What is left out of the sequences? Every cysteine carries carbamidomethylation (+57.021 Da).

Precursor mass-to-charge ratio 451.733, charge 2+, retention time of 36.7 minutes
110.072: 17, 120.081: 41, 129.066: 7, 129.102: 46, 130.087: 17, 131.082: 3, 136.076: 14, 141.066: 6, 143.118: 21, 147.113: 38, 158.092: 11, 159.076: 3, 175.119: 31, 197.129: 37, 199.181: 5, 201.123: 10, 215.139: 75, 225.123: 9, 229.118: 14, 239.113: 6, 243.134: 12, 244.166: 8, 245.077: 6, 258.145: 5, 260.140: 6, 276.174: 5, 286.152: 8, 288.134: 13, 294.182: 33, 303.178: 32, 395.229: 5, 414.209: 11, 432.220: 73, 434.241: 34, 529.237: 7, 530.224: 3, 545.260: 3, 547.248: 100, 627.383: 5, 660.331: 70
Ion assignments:
  175.12 y1
  303.18 y3
  432.22 y4
  547.25 y5
  660.33 y6
  243.13 b2
  158.09 y1-NH3
  286.15 y3-NH3
  414.21 y4-H2O
  529.24 y5-H2O
  530.22 y5-NH3
  225.12 b2-H2O
  215.14 a2
  129.07 int GA
  201.12 int LD-CO
  229.12 int LD
  245.08 int DE
Peptide candidates: {"ELLDEGAR": "95%"}
Formula: C37H63N11O15
Calculated mass: 901.4505 Da
Share of listed intensity explained: 56%
Bonds covered: 5 of 7
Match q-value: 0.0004
Protein match: GDSL esterase/lipase (A0A3Q7J6Z2)
Organism: Solanum lycopersicum
Order taken from the database: E1-L2, G6-A7

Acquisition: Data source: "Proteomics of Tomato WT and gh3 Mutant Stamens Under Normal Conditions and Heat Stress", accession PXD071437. Sample organism: Solanum lycopersicum. The sample: strain: Micro-Tom; material: stamens from 10 mm floral buds. Digest: trypsin. The instrument in this experiment was Q Exactive.